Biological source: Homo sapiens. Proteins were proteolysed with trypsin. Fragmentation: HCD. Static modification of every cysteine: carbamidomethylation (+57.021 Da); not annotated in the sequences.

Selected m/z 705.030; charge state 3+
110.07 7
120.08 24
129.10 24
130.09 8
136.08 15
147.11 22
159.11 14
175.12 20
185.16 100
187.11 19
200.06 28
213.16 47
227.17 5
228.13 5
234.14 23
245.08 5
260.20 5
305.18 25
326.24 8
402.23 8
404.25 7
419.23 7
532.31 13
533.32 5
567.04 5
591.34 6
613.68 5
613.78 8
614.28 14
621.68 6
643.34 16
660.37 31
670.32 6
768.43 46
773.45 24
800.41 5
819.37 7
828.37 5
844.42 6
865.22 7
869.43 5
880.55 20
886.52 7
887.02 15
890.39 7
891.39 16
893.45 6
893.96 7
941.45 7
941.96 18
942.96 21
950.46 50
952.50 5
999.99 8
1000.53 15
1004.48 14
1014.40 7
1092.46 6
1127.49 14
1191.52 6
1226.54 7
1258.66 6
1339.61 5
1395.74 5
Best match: LVDNFQHEENLLQQVASK at M+1 (confidence 0.90)
Modifications: none; Chemical formula: C92H146N26O31; Matched intensity: 56%; Taxon: Homo sapiens; Neutral mass: 2112.068 Da (M+1 peak); Residues whose order the peaks leave open: D3-Q6, E8-N10
Fragment assignments: 110.07 imm. H, 120.08 imm. F, 129.10 y1-H2O, 130.09 y1-NH3, 147.11 y1, 185.16 a2, 213.16 b2, 227.17 LL internal, 228.13 NL internal, 234.14 y2, 305.18 y3, 404.25 y4, 532.31 y5, 613.78 b10²⁺, 614.28 b10²⁺ 13C, 643.34 y6-NH3, 660.37 y6, 670.32 b11²⁺, 773.45 y7, 941.45 y16-H2O²⁺, 941.96 y16-NH3²⁺, 950.46 y16²⁺, 999.99 y17²⁺, 1226.54 b10, 1258.66 y11, 1339.61 b11, 1395.74 y12